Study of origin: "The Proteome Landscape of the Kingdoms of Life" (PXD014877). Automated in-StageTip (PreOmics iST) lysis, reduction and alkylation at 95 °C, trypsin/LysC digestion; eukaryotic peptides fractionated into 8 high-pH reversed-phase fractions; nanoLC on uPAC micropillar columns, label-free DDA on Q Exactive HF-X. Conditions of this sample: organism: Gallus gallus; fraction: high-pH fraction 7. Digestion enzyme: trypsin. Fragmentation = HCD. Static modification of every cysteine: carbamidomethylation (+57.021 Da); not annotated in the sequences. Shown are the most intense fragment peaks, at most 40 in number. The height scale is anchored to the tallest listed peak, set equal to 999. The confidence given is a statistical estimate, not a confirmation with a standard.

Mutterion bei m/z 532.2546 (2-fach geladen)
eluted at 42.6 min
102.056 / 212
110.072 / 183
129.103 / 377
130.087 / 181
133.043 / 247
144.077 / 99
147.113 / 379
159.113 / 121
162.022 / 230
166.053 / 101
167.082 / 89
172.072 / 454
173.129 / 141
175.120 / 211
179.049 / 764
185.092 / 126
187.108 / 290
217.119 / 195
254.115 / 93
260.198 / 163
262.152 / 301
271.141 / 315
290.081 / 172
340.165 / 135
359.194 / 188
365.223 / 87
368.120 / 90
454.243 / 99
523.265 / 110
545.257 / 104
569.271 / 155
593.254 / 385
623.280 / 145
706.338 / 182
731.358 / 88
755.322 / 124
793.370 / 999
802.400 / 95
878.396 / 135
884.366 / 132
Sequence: NGVSISEDSR (confidence 99%)
Molecular formula: C41H70N14O19 | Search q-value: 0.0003 | Protein: Inactive tyrosine-protein kinase 7 (PTK7, Q91048) | Species: Gallus gallus | Stretches of unproven order: N1-G2, S6-D8
Peak assignments:
- 793.370: y7
- 172.072: b2
- 593.254: y5
- 271.141: b3
- 262.152: y2
- 102.056: imm E
- 175.120: y1
- 706.338: y6
- 340.165: b4-H2O
- 144.077: a2
- 254.115: b3-NH3